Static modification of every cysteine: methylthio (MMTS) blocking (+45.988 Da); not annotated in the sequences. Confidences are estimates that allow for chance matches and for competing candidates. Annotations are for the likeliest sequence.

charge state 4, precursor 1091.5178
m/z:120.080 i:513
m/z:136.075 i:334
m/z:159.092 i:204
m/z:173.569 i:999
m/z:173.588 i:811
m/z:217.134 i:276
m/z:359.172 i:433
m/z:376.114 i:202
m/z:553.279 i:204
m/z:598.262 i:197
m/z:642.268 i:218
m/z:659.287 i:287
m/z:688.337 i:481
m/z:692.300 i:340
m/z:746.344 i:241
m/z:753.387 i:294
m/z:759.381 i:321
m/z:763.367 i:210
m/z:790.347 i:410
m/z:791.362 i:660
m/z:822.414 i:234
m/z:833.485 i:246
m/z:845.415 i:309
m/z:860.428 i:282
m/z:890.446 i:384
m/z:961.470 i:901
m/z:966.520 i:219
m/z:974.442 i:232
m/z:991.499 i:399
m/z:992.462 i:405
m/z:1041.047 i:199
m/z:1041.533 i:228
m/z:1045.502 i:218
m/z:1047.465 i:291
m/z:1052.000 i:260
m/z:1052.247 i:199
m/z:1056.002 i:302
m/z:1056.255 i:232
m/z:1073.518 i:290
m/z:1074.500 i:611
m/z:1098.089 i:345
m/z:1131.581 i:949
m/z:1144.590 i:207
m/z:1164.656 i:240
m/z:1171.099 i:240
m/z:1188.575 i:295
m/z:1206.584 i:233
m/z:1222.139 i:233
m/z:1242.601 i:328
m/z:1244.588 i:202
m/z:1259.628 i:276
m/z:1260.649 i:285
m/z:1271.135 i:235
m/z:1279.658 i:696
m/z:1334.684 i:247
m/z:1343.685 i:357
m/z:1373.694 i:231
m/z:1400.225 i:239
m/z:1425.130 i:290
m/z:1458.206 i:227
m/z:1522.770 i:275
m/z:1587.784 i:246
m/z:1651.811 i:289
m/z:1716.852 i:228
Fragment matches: y_5+ at 688.337; y_6+ +A at 759.381; y_7+ +T at 860.428; y_8+ +T at 961.470; y_10+ +GL at 1131.581; y_11+ +Q[Deamidated] at 1260.649; y_12+ +I at 1373.694; y_18++ at 1041.533; y_19++ +I at 1098.089; y_21++ +TF at 1222.139; y_22++ +D at 1279.658; y_23++ +Q at 1343.685; y_24++ +L at 1400.225; y_27++ +MED at 1587.784; y_29++ +GA at 1651.811; y_36++++ at 1056.002; y_11-H2O+ at 1242.601; y_22-NH3++ at 1271.135; y_23-H2O++ at 1334.684; b_6-NH3+ at 598.262; PFN internal at 359.172; imm. F at 120.080; imm. W at 159.092; y_36++++ M+1 at 1056.255
Likeliest peptide: AAPFNNWMEGAMEDLQDTFIVHTIEEIQ[Deamidated]GLTTAHEQFK
Posterior probability: 65%
Could also be: none
Precursor neutral mass: 4362.042 Da

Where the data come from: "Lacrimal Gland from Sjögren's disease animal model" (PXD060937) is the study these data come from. Sample source (organism): Mus musculus. Experimental condition: material: lacrimal gland; strain: NOR/LtJ (NOD-derived); health: Sjögren's disease model (dry eye); time: 38 weeks of age; extract: urea lysate, S-Trap tryptic digest. Protein cleavage by trypsin. Instrument: Orbitrap Fusion ETD; fragmentation: HCD.